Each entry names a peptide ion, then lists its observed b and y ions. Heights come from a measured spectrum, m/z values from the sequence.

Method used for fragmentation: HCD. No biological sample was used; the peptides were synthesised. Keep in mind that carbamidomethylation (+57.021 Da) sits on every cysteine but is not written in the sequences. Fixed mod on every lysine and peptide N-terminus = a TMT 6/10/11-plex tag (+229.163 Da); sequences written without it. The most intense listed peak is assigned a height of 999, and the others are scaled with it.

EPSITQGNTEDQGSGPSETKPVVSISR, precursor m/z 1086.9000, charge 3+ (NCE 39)
(175.119, 250) [y1]
(262.151, 100) [y2]
(359.213, 999) [b1]
(375.235, 70) [y3]
(456.266, 90) [b2]
(462.267, 240) [y4]
(543.298, 360) [b3]
(557.861, 40) [y8^2]
(561.336, 170) [y5]
(608.385, 90) [y9^2]
(656.382, 310) [b4]
(660.404, 40) [y6]
(757.457, 829) [y7]
(764.948, 100) [y12^2]
(793.459, 120) [y13^2]
(836.975, 20) [y14^2]
(865.486, 80) [y15^2]
(885.488, 170) [b6]
(929.515, 70) [y16^2]
(942.509, 120) [b7]
(987.029, 40) [y17^2]
(1056.552, 140) [b8]
(1114.715, 80) [y8]
(1157.600, 40) [b9]
(1187.606, 40) [y21^2]
(1215.762, 150) [y9]
(1286.643, 50) [b10]
(1302.159, 30) [y23^2]
(1344.805, 50) [y10]
(1401.670, 90) [b11]
(1431.837, 70) [y11]
(1528.890, 100) [y12]
(1585.911, 110) [y13]
(1672.943, 50) [y14]
(1729.965, 80) [y15]
(1858.023, 40) [y16]
(1973.050, 30) [y17]

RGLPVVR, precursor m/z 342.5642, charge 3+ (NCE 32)
(175.119, 659) [y1]
(193.639, 180) [b1^2]
(222.150, 250) [b2^2]
(235.658, 500) [y4^2]
(274.187, 320) [y2]
(278.692, 320) [b3^2]
(327.218, 440) [b4^2]
(373.256, 509) [y3]
(376.753, 649) [b5^2]
(386.271, 30) [b1]
(443.293, 30) [b2]
(470.309, 999) [y4]
(556.377, 40) [b3]
(583.393, 80) [y5]
(640.414, 140) [y6]
(653.430, 20) [b4]
(752.498, 90) [b5]

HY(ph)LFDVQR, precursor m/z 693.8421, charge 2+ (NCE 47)
(175.119, 999) [y1]
(303.178, 180) [y2]
(367.229, 759) [b1]
(402.246, 859) [y3]
(493.223, 40) [b5^2]
(517.273, 90) [y4]
(610.259, 410) [b2]
(664.341, 80) [y5]
(723.343, 170) [b3]
(777.425, 100) [y6]
(870.411, 50) [b4]
(985.438, 170) [b5]
(1020.455, 30) [y7]

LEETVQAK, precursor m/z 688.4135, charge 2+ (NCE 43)
(343.254, 919) [b1]
(376.276, 999) [y1]
(447.313, 879) [y2]
(472.297, 899) [b2]
(575.371, 629) [y3]
(601.339, 929) [b3]
(702.387, 999) [b4]
(775.488, 230) [y5]
(801.456, 430) [b5]
(904.530, 130) [y6]
(929.514, 400) [b6]
(1000.551, 130) [b7]
(1033.573, 180) [y7]

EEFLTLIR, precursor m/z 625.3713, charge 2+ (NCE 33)
(175.119, 999) [y1]
(288.203, 60) [y2]
(359.213, 250) [b1]
(401.287, 20) [y3]
(488.255, 250) [b2]
(502.335, 80) [y4]
(615.419, 100) [y5]
(635.324, 310) [b3]
(748.408, 300) [b4]
(762.487, 250) [y6]
(849.456, 689) [b5]
(891.530, 270) [y7]
(962.540, 639) [b6]
(1075.624, 270) [b7]